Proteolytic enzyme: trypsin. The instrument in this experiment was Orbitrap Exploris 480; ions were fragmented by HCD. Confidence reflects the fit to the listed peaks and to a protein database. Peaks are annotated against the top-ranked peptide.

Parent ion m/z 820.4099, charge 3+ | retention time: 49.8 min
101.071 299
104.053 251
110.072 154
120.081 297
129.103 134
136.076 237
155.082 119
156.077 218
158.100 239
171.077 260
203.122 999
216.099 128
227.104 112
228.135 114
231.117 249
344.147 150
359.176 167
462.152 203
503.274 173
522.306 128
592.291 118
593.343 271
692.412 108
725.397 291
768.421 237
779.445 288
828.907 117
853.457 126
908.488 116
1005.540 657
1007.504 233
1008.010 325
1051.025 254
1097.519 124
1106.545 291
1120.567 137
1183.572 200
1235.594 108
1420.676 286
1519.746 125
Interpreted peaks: no ion series assigned
Candidate: not identified
Precursor neutral mass: 2458.208 Da